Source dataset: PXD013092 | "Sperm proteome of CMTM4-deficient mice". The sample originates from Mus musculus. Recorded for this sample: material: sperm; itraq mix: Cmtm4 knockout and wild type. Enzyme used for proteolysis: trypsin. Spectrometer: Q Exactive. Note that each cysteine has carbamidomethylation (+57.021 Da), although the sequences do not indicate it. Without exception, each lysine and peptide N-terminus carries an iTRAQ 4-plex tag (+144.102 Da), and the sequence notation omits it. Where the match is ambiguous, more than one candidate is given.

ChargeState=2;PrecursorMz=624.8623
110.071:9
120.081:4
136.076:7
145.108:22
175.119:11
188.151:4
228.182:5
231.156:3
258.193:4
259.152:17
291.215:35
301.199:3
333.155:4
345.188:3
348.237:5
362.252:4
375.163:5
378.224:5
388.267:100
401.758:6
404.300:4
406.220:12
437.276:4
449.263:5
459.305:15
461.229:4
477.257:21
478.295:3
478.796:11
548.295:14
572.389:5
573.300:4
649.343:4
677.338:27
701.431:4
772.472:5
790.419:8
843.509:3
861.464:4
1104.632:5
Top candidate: NFAAELAPK, probability 99%
Molecular formula: C52[13C]6H93N13[15N]2O15
Monoisotopic mass: 1247.7118 Da
Intensity explained: 75%
Bond coverage: 8 of 8
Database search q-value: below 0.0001
Protein match: Dehydrogenase/reductase SDR family member 4 (Dhrs4, Q99LB2)
Order not fixed by the main ion series: none
Fragment ions: 291.215 y1, 388.267 y2, 459.305 y3, 572.389 y4, 701.431 y5, 772.472 y6, 843.509 y7, 259.152 b1, 406.220 b2, 477.257 b3, 548.295 b4, 677.338 b5, 790.419 b6, 861.464 b7, 231.156 a1, 378.224 a2, 449.263 a3, 649.343 a5, 120.081 Imm-F, 145.108 intact tag